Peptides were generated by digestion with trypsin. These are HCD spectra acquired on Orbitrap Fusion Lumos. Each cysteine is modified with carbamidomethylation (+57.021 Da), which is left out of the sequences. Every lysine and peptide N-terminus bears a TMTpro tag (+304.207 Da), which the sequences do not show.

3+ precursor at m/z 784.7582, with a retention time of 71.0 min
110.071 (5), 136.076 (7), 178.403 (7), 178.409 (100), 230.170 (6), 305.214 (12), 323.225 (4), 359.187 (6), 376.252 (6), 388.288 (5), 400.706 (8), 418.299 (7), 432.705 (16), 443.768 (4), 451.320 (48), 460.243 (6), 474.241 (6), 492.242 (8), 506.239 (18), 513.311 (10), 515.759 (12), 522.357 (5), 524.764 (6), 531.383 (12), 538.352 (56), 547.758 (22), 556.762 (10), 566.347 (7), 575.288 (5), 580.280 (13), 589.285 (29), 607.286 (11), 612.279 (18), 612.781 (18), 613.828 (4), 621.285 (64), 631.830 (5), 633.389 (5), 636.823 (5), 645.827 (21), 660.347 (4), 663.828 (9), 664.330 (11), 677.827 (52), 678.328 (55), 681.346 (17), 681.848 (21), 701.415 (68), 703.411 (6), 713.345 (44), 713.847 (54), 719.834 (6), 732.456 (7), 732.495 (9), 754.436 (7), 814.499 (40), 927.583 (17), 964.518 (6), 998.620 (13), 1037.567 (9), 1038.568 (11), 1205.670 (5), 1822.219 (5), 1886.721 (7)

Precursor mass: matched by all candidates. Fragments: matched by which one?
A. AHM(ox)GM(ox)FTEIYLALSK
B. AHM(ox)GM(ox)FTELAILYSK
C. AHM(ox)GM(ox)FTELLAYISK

AHM(ox)GM(ox)FTELAILYSK, labeled B. Matched fragment ions of the b and y series: 12 for A, 16 for B and 13 for C.

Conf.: confident, 99%
Fragment matches:
m/z 451.320: y1
m/z 538.352: y2
m/z 701.415: y3
m/z 814.499: y4
m/z 927.583: y5
m/z 998.620: y6
m/z 376.252: b1
m/z 513.311: b2
m/z 660.347: b3
m/z 359.187: b4^2+
m/z 432.705: b5^2+
m/z 506.239: b6^2+
m/z 556.762: b7^2+
m/z 621.285: b8^2+
m/z 677.827: b9^2+
m/z 713.345: b10^2+
m/z 547.758: b7-18^2+
m/z 612.279: b8-18^2+
m/z 110.071: H immonium
m/z 136.076: Y immonium
m/z 305.214: intact tag
m/z 612.781: b8-18^2+ isotope
m/z 678.328: b9^2+ isotope
m/z 713.847: b10^2+ isotope